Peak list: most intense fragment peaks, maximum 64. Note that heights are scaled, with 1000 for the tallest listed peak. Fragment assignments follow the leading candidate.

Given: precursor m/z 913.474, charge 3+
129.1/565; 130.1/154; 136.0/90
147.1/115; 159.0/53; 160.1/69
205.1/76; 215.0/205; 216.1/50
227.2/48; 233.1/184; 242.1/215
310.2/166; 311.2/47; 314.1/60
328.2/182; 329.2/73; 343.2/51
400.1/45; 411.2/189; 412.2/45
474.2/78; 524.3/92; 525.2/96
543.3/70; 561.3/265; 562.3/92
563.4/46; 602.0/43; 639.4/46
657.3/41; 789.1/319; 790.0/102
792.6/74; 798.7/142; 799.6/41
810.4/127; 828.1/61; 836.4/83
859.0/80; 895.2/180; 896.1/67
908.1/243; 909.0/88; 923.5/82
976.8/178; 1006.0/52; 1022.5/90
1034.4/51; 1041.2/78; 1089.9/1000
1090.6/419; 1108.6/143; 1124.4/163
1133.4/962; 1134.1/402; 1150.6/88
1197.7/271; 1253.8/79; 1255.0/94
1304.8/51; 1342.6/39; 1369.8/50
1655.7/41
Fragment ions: 147.1 = y1; 310.2 = y2; 411.2 = y3; 524.3 = y4; 639.4 = y5; 810.4 = y7; 923.5 = y8; 1022.5 = y9; 789.1 = y14^2; 895.2 = y16^2; 976.8 = y17^2; 1041.2 = y18^2; 1089.9 = y19^2; 1133.4 = y20^2; 798.7 = y21^3; 1253.8 = y22^2; 836.4 = y22^3; 233.1 = b2; 474.2 = b4; 561.3 = b5; 859.0 = b15^2; 129.1 = y1-H2O; 215.0 = b2-H2O; 328.2 = b3-H2O; 543.3 = b5-H2O; 205.1 = a2; 136.0 = imm. Y; 412.2 = y3 13C; 562.3 = b5 13C
Hits: {"MTLKSPEYPDGRDIIVIGNDITYK": "99%"}
Modified residues: none | Monoisotopic mass: 2737.3997 Da | Explained intensity: 62% | Cleavages seen: 16 of 23 | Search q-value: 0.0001 | Neutral mass: 2737.400 Da | Residues the ladder does not order: M1-T2, P9-D10, G11-I15, G18-N19

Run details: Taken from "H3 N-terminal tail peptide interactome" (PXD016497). Origin (species): Xenopus laevis. The sample: material: egg extract; extract: biotinylated H3.3 N-terminal tail peptide pull-down, streptavidin beads. For digestion, trypsin was used. Fragmentation was carried out by HCD, with Orbitrap Fusion as the instrument. Expect fragment mass errors of up to 0.5 m/z.